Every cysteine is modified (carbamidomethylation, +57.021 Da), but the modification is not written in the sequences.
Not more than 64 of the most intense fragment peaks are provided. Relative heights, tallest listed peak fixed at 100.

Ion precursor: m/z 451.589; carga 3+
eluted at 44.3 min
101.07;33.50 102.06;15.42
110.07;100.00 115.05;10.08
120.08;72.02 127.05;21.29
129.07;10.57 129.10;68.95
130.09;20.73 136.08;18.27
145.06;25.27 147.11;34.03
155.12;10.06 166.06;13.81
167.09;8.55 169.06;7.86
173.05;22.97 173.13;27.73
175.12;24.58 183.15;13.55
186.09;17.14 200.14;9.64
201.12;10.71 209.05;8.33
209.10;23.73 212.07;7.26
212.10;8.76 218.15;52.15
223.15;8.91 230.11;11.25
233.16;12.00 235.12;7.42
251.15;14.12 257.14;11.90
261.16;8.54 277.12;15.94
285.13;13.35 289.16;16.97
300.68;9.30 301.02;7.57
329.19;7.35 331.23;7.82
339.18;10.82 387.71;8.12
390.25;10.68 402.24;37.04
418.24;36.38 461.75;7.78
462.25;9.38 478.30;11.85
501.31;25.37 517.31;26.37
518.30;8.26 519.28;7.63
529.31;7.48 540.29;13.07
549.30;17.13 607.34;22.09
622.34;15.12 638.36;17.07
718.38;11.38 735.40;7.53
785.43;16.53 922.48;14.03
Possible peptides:
#1 KFAAVTQEFIAK, 0.99
Modified residues: none | Elemental formula: C64H101N15O17 | Theoretical neutral mass: 1351.7500 Da | Share of listed intensity explained: 39% | Cleavages seen: 8 of 11 | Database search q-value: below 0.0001 | Species: Nitrospira moscoviensis | Neutral mass: 1351.745 Da
Identified fragments: 101.07 -> imm. Q | 102.06 -> imm. E | 120.08 -> imm. F | 129.10 -> y1-H2O | 130.09 -> y1-NH3 | 147.11 -> y1 | 200.14 -> y2-H2O | 201.12 -> y2-NH3 | 218.15 -> y2 | 300.68 -> b6-H2O(2+) | 329.19 -> b3-H2O | 331.23 -> y3 | 390.25 -> a4 | 418.24 -> b4 | 478.30 -> y4 | 517.31 -> b5 | 607.34 -> y5 | 718.38 -> y6-NH3 | 735.40 -> y6

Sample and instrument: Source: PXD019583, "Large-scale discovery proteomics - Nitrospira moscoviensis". The specimen is from Nitrospira moscoviensis. Sample details: run type: fraction series; strain: M-1; genome: NZ_CP011801.1; material: cells; medium: NOB mineral salts medium with nitrite; setting: membrane bioreactor, steady state; extract: soluble protein fraction, high pH reversed-phase fractionated; fraction: high pH fraction 6. Proteolysis: trypsin. Spectrometer: Q Exactive.